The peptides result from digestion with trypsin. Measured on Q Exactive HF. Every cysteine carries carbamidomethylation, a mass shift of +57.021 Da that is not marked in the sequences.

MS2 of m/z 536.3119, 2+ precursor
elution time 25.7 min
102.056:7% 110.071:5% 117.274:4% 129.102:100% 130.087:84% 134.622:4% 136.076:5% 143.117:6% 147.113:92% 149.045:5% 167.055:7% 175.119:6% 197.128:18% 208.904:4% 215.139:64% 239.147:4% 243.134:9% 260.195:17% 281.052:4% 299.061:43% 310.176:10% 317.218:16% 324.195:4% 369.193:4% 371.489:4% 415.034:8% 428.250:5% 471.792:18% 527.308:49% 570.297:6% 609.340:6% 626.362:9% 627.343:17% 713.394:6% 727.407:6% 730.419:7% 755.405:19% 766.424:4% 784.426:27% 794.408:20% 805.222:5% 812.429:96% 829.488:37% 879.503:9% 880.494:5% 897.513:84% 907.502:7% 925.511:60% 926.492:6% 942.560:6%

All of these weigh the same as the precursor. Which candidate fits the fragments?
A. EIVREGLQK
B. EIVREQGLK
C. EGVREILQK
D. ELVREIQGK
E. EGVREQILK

B
Matched b and y ions: 8 for A, 12 for B, 4 for C, 8 for D and 6 for E.

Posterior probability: 99%
Ion assignments:
ion	m/z
y1	147.113
y2	260.195
y3	317.218
y6	730.419
y7	829.488
y8	942.560
y8++	471.792
b2	243.134
b5	627.343
b6	755.405
b7	812.429
b8	925.511
y1-H2O	129.102
y1-NH3	130.087
y4-NH3	428.250
y6-NH3	713.394
b3-H2O	324.195
b5-H2O	609.340
b7-H2O	794.408
b8-H2O	907.502
a1	102.056
a2	215.139
a6	727.407
a7	784.426
a8	897.513
parent-H2O++	527.308